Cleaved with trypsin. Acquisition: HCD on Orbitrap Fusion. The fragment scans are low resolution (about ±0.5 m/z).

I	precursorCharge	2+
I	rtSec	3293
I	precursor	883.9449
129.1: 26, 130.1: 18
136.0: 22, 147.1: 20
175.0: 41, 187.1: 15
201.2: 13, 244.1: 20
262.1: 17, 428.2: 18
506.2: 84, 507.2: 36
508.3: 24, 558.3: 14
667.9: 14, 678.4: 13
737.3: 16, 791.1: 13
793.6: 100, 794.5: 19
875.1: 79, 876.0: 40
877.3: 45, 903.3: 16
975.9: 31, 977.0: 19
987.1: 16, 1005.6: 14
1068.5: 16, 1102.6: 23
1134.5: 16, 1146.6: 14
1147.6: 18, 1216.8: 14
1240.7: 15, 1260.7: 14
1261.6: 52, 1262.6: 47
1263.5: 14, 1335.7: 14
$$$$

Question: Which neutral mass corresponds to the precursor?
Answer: The neutral mass is 1765.875 Da, from (m/z − 1.00728) × 2.

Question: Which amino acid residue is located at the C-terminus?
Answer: Arginine, symbol R.

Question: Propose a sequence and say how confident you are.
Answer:
1. YGASVRQDVLGDLMSR	0.99

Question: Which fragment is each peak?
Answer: 175.0 = y(1)+; 244.1 = y(2)-H2O+; 262.1 = y(2)+; 506.2 = y(4)+; 507.2 = y(4)+ 13C; 558.3 = y(10)-H2O++; 678.4 = y(6)+; 875.1 = precursor-H2O++; 877.3 = b(8)+; 1005.6 = y(9)+; 1146.6 = b(11)+; 1261.6 = b(12)+; 1262.6 = b(12)+ 13C

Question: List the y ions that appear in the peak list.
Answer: y1, y2, y4, y6 and y9.

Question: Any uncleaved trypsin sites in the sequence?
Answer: Yes, 1: after R6.

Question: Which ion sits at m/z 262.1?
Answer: The signal at m/z 262.1 is annotated y(2)+: the last 2 residues (SR), charge 1+.